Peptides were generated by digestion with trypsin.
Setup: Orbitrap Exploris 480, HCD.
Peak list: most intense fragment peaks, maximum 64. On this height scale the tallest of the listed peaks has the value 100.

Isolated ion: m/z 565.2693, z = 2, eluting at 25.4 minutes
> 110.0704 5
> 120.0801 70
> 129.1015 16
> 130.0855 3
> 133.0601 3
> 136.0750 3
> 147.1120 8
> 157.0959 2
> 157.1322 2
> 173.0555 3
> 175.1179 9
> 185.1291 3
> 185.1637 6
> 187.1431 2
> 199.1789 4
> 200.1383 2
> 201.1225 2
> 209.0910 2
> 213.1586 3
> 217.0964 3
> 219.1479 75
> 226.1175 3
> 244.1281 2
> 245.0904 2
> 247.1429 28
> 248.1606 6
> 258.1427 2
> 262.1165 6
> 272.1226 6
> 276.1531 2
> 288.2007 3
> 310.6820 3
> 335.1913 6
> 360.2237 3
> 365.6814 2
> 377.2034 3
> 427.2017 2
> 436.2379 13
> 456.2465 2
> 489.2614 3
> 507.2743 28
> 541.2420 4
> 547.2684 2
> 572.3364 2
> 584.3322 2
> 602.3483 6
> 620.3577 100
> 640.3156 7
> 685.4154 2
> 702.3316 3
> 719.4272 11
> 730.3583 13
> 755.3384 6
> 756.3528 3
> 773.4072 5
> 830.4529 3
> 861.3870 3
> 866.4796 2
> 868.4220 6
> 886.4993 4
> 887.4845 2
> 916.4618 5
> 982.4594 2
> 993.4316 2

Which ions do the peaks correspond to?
{"175.1179": "y1 +R", "427.2017": "y3 +HD", "541.2420": "y4 +N", "640.3156": "y5 +V", "755.3384": "y6 +D", "868.4220": "y7 +L", "982.4594": "y8 +N", "262.1165": "b2 +FN", "245.0904": "b2-NH3", "110.0704": "immonium H", "120.0801": "immonium F"}

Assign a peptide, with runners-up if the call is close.
FNLDVNHDR [99%]

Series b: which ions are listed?
b2.

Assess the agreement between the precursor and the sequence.
The computed m/z is 565.2729; the error is therefore -6.3 ppm.

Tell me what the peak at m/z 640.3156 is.
The ion observed at m/z 640.3156 is y5. It represents the last 5 residues (VNHDR), charge 1+.

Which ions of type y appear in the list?
y1, y3, y4, y5, y6, y7 and y8.